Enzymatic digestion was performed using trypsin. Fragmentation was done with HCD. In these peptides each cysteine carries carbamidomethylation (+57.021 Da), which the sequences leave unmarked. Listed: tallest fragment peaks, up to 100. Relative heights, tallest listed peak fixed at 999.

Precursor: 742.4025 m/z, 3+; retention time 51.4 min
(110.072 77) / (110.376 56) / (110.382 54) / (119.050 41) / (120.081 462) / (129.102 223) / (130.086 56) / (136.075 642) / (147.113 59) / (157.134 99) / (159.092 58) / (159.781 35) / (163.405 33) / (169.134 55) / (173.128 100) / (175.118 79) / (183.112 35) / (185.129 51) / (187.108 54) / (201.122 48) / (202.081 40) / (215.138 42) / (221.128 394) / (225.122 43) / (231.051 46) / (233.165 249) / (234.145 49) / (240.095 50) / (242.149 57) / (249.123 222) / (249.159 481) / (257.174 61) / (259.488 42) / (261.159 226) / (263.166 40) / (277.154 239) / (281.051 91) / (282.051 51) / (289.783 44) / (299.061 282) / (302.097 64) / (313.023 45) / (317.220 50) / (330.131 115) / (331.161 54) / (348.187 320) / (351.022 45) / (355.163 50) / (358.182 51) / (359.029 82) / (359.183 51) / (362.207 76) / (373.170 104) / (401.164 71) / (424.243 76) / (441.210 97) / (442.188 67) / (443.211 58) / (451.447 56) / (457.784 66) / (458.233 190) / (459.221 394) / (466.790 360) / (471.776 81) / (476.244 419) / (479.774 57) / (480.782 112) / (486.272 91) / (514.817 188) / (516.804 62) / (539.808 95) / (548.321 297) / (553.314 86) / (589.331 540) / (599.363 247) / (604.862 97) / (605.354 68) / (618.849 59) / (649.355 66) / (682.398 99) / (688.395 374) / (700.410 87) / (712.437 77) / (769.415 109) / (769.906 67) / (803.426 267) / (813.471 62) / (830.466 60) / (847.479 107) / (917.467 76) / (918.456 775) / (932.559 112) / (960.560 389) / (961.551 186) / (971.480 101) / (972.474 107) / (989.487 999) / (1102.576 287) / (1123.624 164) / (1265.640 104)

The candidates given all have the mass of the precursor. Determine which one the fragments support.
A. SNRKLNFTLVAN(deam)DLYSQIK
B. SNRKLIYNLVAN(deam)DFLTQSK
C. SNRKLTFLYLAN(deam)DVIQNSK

The peptide is SNRKLTFLYLAN(deam)DVIQNSK (C). Matches (b and y ions) = 5 for A, 8 for B and 23 for C.

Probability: 99%
Peak identities:
147.113,y1
234.145,y2
348.187,y3
476.244,y4
589.331,y5
688.395,y6
803.426,y7
918.456,y8
989.487,y9
1102.576,y10
1265.640,y11
202.081,b2
358.182,b3
486.272,b4
599.363,b5
700.410,b6
847.479,b7
424.243,b7^2
960.560,b8
480.782,b8^2
1123.624,b9
618.849,b10^2
769.415,b13^2
129.102,y1-18
130.086,y1-17
331.161,y3-17
458.233,y4-18
459.221,y4-17
971.480,y9-18
972.474,y9-17
682.398,b6-18
471.776,b8-18^2
553.314,b9-18^2
157.134,internal LA-28
185.129,internal LA
215.138,internal LT
221.128,internal TF-28
233.165,internal FL-28
242.149,internal IQ
249.123,internal TF
249.159,internal LY-28
261.159,internal FL
277.154,internal LY
302.097,internal AN(deam)D
330.131,internal N(deam)DV
362.207,internal LTF
401.164,internal AN(deam)DV
443.211,internal N(deam)DVI
120.081,imm F
136.075,imm Y